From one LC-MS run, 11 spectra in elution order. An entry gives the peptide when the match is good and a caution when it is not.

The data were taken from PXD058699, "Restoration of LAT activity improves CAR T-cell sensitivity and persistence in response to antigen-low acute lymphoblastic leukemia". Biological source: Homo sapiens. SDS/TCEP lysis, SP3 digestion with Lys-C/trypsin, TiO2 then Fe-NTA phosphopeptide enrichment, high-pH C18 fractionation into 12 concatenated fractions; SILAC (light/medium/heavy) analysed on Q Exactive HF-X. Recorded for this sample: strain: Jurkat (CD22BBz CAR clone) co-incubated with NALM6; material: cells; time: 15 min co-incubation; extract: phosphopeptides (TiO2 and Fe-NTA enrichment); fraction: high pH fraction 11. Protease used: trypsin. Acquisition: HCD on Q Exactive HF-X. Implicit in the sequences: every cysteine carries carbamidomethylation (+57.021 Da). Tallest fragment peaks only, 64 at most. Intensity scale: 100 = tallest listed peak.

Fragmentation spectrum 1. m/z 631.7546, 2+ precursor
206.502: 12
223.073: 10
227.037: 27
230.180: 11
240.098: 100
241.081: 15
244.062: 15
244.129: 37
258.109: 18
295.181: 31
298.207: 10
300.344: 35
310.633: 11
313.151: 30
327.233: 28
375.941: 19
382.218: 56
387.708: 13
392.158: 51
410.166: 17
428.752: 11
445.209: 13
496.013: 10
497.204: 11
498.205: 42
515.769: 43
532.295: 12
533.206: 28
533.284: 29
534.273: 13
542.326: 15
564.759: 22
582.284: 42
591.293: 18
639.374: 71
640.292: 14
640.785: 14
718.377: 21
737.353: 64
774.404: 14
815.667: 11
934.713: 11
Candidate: EQS[+79.9663]TPPK[+4.0251]S[+79.9663]PQ
Chance of being right: 0.60
Runners-up: EQST[+79.9663]PPK[+4.0251]S[+79.9663]PQ 0.40
Peaks accounted for for the leading candidate: 244.129 [y2]; 640.292 [y5]; 737.353 [y6]; 258.109 [b2]; 313.151 [y3-H3PO4]; 542.326 [y5-H3PO4]; 639.374 [y6-H3PO4]; 240.098 [b2-H2O]; 241.081 [b2-NH3]; 327.233 [PPK[+4.0251] internal]

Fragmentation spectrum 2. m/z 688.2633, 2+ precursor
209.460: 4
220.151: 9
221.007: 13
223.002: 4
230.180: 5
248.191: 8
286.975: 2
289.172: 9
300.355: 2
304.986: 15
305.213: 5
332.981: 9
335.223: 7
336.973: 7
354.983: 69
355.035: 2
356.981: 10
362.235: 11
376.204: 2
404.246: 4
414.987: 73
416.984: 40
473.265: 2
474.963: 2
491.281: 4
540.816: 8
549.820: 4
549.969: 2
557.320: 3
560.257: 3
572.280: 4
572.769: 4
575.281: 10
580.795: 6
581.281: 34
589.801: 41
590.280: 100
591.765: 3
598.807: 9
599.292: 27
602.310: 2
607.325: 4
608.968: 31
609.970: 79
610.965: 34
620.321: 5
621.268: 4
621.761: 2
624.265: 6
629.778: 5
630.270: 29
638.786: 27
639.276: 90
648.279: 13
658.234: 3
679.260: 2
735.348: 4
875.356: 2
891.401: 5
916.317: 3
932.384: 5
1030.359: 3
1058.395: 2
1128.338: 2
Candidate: R[+6.0201]GS[+79.9663]SS[+79.9663]DEEGGPK[+4.0251]
Chance of being right: 0.90
Runners-up: R[+6.0201]GS[+79.9663]S[+79.9663]SDEEGGPK[+4.0251] 0.05
Residues the ladder does not order: R1-G2, S3-S5, P11-K12
Peaks accounted for for the leading candidate: 248.191 [y2]; 305.213 [y3]; 362.235 [y4]; 491.281 [y5]; 620.321 [y6]; 735.348 [y7]; 220.151 [b2]; 1128.338 [b10]; 230.180 [y2-H2O]; 473.265 [y5-H2O]; 602.310 [y6-H2O]; 891.401 [y9-H3PO4]; 1058.395 [y10-H3PO4]; 289.172 [b3-H3PO4]; 376.204 [b4-H3PO4]; 658.234 [b6-H3PO4]; 916.317 [b8-H3PO4]; 1030.359 [b10-H3PO4]; 639.276 [precursor-H3PO4++]; 679.260 [precursor-H2O++]

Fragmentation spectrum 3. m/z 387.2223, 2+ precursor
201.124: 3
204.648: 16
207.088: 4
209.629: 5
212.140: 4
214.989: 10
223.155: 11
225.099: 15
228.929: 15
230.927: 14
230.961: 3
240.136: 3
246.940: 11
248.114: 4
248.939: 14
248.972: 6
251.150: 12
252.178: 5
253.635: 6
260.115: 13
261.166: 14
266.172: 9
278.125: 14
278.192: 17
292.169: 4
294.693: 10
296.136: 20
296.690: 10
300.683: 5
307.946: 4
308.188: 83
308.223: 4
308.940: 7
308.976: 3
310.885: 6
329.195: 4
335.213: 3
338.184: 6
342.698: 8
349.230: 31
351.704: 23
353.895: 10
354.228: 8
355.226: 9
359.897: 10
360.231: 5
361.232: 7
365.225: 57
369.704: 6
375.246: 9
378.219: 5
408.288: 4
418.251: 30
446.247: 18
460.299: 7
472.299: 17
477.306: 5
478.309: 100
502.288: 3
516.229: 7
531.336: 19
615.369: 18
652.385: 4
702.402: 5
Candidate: ASHLSPR[+6.0201]
Chance of being right: 0.95
Runners-up: ASHISPR[+6.0201] 0.05
Residues the ladder does not order: P6-R7
Peaks accounted for for the leading candidate: 278.192 [y2]; 365.225 [y3]; 478.309 [y4]; 615.369 [y5]; 308.188 [y5++]; 702.402 [y6]; 351.704 [y6++]; 296.136 [b3]; 261.166 [y2-NH3]; 460.299 [y4-H2O]; 342.698 [y6-H2O++]; 278.125 [b3-H2O]; 378.219 [precursor-H2O++]; 201.124 [LS internal]; 207.088 [SH-H2O internal]; 223.155 [HL-CO internal]; 225.099 [SH internal]; 251.150 [HL internal]; 338.184 [SHL internal]

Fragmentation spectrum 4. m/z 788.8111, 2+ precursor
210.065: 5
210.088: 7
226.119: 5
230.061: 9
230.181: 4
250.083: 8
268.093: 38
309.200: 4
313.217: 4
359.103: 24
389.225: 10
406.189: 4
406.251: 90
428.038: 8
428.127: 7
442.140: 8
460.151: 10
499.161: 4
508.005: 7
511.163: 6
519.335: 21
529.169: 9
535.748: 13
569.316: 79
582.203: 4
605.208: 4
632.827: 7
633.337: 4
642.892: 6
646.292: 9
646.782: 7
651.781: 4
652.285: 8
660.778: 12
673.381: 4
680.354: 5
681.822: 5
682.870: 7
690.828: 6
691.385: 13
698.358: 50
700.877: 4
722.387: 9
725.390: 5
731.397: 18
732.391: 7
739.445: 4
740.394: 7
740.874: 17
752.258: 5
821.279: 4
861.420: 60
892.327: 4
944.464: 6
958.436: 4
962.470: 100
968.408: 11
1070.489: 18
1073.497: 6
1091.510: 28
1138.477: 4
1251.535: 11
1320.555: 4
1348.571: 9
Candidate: ASS[+79.9663]CETYEYPQR[+6.0201]
Chance of being right: 0.85
Runners-up: AS[+79.9663]SCETYEYPQR[+6.0201] 0.15
Residues the ladder does not order: A1-S3, Q11-R12
Peaks accounted for for the leading candidate: 309.200 [y2]; 406.251 [y3]; 569.316 [y4]; 698.358 [y5]; 861.420 [y6]; 962.470 [y7]; 1091.510 [y8]; 1251.535 [y9]; 389.225 [y3-NH3]; 680.354 [y5-H2O]; 944.464 [y7-H2O]; 1073.497 [y8-H2O]; 1320.555 [y10-H3PO4]; 226.119 [PQ internal]

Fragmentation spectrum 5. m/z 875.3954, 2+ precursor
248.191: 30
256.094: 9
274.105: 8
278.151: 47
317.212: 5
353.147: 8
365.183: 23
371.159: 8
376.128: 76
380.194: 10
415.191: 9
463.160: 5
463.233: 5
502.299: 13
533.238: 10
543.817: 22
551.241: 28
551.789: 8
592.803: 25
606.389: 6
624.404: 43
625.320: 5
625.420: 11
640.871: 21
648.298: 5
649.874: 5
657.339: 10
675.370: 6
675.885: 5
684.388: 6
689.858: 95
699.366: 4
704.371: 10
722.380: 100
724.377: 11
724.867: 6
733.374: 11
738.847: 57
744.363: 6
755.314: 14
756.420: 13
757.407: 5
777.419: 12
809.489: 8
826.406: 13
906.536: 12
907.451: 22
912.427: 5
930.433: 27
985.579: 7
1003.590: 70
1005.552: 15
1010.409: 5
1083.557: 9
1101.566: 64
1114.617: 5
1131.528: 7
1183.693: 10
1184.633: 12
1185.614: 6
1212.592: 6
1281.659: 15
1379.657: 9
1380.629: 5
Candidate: GESPPT[+79.9663]PPGQPPIS[+79.9663]PK[+4.0251]
Chance of being right: 0.99
Residues the ladder does not order: G1-S3, P5-T6, G9-Q10, P12-I13, P15-K16
Peaks accounted for: 248.191 [y2]; 415.191 [y3]; 625.320 [y5]; 722.380 [y6]; 907.451 [y8]; 1101.566 [y10]; 1379.657 [y12]; 738.847 [y13++]; 274.105 [b3]; 371.159 [b4]; 317.212 [y3-H3PO4]; 624.404 [y6-H3PO4]; 704.371 [y6-H2O]; 809.489 [y8-H3PO4]; 906.536 [y9-H3PO4]; 1003.590 [y10-H3PO4]; 1083.557 [y10-H2O]; 502.299 [y10-H3PO4++]; 592.803 [y11-H3PO4++]; 1281.659 [y12-H3PO4]; 689.858 [y13-H3PO4++]; 733.374 [y14-H3PO4++]; 256.094 [b3-H2O]; 353.147 [b4-H2O]; 551.241 [b6-H3PO4]; 648.298 [b7-H3PO4]; 930.433 [b10-H3PO4]; 1010.409 [b10-H2O]; 826.406 [precursor-H3PO4++]; 376.128 [PPT[+79.9663] internal]; 380.194 [PPGQ internal]; 463.160 [SPPT[+79.9663] internal]

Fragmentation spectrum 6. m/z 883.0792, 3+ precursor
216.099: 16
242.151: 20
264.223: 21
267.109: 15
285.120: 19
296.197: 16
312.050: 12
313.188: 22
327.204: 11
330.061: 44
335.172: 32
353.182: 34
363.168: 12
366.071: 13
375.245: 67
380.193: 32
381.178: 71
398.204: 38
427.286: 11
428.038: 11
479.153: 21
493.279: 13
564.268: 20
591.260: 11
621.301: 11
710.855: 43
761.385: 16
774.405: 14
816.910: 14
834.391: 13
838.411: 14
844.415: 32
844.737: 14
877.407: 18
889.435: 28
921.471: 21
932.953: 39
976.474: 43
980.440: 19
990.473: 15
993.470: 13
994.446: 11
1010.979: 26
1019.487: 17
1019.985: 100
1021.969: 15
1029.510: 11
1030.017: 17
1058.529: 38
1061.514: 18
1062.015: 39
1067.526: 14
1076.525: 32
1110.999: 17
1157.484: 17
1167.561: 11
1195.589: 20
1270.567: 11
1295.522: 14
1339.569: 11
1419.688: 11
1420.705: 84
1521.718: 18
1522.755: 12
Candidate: QSS[+79.9663]LLSSSGAQTPGAHHFMSEYLK[+4.0251]
Chance of being right: 0.75
Runners-up: QS[+79.9663]SLLSSSGAQTPGAHHFMSEYLK[+4.0251] 0.20
Peaks accounted for for the leading candidate: 264.223 [y2]; 427.286 [y3]; 774.405 [y6]; 921.471 [y7]; 1058.529 [y8]; 1195.589 [y9]; 1420.705 [y12]; 710.855 [y12++]; 761.385 [y13++]; 889.435 [y16++]; 932.953 [y17++]; 976.474 [y18++]; 1019.985 [y19++]; 1076.525 [y20++]; 216.099 [b2]; 1010.979 [y19-H2O++]; 1067.526 [y20-H2O++]; 285.120 [b3-H3PO4]; 366.071 [b3-NH3]; 398.204 [b4-H3PO4]; 479.153 [b4-NH3]; 591.260 [b5-H2O]; 877.407 [precursor-NH3+++]

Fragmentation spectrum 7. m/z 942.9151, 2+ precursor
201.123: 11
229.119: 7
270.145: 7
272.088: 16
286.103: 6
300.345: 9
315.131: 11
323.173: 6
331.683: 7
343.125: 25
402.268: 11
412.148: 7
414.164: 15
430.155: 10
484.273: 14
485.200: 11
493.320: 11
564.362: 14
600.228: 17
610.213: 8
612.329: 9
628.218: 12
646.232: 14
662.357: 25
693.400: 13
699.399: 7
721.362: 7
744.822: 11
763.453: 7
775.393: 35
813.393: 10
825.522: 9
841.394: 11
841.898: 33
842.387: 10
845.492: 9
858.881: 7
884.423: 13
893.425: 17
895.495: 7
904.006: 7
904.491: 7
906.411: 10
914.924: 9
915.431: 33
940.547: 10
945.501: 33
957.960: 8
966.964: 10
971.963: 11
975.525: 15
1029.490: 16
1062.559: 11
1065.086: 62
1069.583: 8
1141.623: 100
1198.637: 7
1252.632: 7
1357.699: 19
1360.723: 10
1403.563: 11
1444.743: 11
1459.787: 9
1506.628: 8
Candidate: S[+79.9663]DSASSEPVGIYQGFEK[+4.0251]
Chance of being right: 0.65
Runners-up: SDS[+79.9663]ASSEPVGIYQGFEK[+4.0251] 0.30
Peaks accounted for for the leading candidate: 484.273 [y4]; 612.329 [y5]; 775.393 [y6]; 945.501 [y8]; 1141.623 [y10]; 1357.699 [y12]; 1444.743 [y13]; 272.088 [b3-H3PO4]; 343.125 [b4-H3PO4]; 430.155 [b5-H3PO4]; 646.232 [b7-H3PO4]

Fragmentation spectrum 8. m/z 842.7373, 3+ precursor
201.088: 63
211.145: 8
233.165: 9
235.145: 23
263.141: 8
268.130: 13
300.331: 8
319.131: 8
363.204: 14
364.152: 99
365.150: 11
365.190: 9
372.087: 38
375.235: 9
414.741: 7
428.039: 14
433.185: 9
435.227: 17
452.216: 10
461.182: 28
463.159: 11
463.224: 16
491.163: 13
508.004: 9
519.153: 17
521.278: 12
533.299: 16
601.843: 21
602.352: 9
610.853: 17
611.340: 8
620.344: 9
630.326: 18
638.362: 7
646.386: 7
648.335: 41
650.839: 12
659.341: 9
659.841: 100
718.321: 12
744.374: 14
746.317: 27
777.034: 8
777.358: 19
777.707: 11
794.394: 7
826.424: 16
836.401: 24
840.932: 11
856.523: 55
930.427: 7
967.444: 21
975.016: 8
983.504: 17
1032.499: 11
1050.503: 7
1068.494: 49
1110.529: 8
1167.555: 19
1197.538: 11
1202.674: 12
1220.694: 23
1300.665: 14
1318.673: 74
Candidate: AEYVPSTPS[+79.9663]PVPPST[+79.9663]PLLSAHSK[+4.0251]
Chance of being right: 0.50
Runners-up: AEYVPSTPS[+79.9663]PVPPS[+79.9663]TPLLSAHSK[+4.0251] 0.25; AEYVPST[+79.9663]PSPVPPST[+79.9663]PLLSAHSK[+4.0251] 0.05
Peaks accounted for for the leading candidate: 375.235 [y3]; 533.299 [y5]; 646.386 [y6]; 856.523 [y8]; 1318.673 [y12]; 659.841 [y12++]; 1032.499 [y19++]; 201.088 [b2]; 364.152 [b3]; 463.224 [b4]; 1220.694 [y12-H3PO4]; 1300.665 [y12-H2O]; 610.853 [y12-H3PO4++]; 650.839 [y12-H2O++]; 840.932 [y16-H3PO4++]; 983.504 [y19-H3PO4++]; 435.227 [a4]; 211.145 [PL internal]; 235.145 [YV-CO internal]; 263.141 [YV internal]; 461.182 [PS[+79.9663]PV internal]; 463.159 [TPS[+79.9663]P internal]

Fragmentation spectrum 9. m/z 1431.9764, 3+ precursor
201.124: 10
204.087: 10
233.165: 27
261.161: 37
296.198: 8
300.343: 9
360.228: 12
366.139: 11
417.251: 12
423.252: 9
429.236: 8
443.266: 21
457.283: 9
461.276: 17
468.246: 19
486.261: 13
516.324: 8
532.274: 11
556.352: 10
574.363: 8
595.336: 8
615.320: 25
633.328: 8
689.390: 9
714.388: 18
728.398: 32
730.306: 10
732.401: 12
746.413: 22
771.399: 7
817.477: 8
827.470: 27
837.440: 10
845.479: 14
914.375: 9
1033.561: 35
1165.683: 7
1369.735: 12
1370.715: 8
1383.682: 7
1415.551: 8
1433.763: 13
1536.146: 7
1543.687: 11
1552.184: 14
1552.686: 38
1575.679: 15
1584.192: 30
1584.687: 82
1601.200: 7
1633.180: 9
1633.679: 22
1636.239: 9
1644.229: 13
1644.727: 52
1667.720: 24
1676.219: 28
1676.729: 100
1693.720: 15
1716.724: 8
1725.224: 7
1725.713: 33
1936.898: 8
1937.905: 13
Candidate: FIVTLDGVPSPPGYMS[+79.9663]DQEEDMCFEGM[+15.9949]K[+4.0251]PVNQTAASNK[+4.0251]
Chance of being right: 0.75
Runners-up: FIVTLDGVPSPPGY[+79.9663]MSDQEEDMCFEGM[+15.9949]K[+4.0251]PVNQTAASNK[+4.0251] 0.10
Peaks accounted for for the leading candidate: 423.252 [y4]; 595.336 [y6]; 837.440 [y8]; 1033.561 [y10]; 1165.683 [y11]; 1369.735 [y13]; 1633.180 [y28++]; 1725.224 [y30++]; 261.161 [b2]; 360.228 [b3]; 461.276 [b4]; 574.363 [b5]; 689.390 [b6]; 746.413 [b7]; 845.479 [b8]; 1584.192 [y28-H3PO4++]; 1716.724 [y30-NH3++]; 443.266 [b4-H2O]; 556.352 [b5-H2O]; 728.398 [b7-H2O]; 827.470 [b8-H2O]; 233.165 [a2]; 429.236 [VTLD internal]; 1584.687 [y28-H3PO4++ M+1]; 1633.679 [y28++ M+1]

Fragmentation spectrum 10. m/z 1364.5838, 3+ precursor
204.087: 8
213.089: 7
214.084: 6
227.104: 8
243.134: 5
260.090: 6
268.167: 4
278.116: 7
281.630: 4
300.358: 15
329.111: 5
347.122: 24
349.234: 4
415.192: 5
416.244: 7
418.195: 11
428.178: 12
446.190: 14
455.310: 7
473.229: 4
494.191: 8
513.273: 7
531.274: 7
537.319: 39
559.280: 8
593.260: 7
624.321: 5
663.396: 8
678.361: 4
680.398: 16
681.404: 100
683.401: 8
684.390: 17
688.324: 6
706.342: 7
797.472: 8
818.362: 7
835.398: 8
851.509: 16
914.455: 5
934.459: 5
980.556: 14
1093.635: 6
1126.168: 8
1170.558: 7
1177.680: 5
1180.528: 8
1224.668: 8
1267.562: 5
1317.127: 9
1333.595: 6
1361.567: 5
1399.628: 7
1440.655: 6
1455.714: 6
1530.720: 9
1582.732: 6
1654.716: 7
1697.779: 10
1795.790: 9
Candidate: SSGDVLETFNFLENADDS[+79.9663]DEDEENDMIEGIPEGK[+4.0251]DK[+4.0251]
Chance of being right: 0.75
Runners-up: SSGDVLET[+79.9663]FNFLENADDSDEDEENDMIEGIPEGK[+4.0251]DK[+4.0251] 0.15
Peaks accounted for for the leading candidate: 455.310 [y4]; 681.404 [y6]; 851.509 [y8]; 980.556 [y9]; 1093.635 [y10]; 1224.668 [y11]; 347.122 [b4]; 446.190 [b5]; 559.280 [b6]; 688.324 [b7]; 663.396 [y6-H2O]; 214.084 [b3-H2O]; 329.111 [b4-H2O]; 428.178 [b5-H2O]; 1180.528 [b11-NH3]; 418.195 [a5]; 227.104 [PE internal]; 243.134 [LE internal]; 260.090 [SGD internal]; 268.167 [GIP internal]; 416.244 [PEGK[+4.0251] internal]; 531.274 [PEGK[+4.0251]D internal]

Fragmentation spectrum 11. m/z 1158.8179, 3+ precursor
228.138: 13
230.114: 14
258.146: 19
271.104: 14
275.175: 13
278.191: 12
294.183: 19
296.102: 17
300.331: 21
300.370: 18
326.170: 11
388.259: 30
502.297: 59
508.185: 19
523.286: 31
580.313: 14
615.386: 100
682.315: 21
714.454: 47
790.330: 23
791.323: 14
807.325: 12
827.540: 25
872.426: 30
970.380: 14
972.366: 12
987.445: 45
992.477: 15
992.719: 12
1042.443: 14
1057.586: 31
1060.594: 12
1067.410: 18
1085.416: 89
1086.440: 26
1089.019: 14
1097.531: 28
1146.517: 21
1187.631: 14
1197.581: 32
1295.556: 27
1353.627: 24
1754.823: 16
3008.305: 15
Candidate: KS[+79.9663]PDLGEYDPLTQADS[+79.9663]DES[+79.9663]EDDLVLNLQK
Chance of being right: 0.85
Runners-up: KS[+79.9663]PDLGEYDPLT[+79.9663]QADSDES[+79.9663]EDDLVLNLQK 0.10
Residues the ladder does not order: K1-S2, P3-D4, L5-E7, P10-L11, T12-E18, S19-E20, Q28-K29
Peaks accounted for for the leading candidate: 275.175 [y2]; 388.259 [y3]; 502.297 [y4]; 615.386 [y5]; 714.454 [y6]; 827.540 [y7]; 1057.586 [y9]; 1353.627 [y11]; 296.102 [b2]; 508.185 [b4]; 807.325 [b7]; 970.380 [b8]; 1085.416 [b9]; 1295.556 [b11]; 258.146 [y2-NH3]; 1146.517 [y20-H3PO4++]; 523.286 [b5-H3PO4]; 580.313 [b6-H3PO4]; 872.426 [b8-H3PO4]; 987.445 [b9-H3PO4]; 1067.410 [b9-H2O]; 1197.581 [b11-H3PO4]; 230.114 [TQ internal]; 326.170 [PDL internal]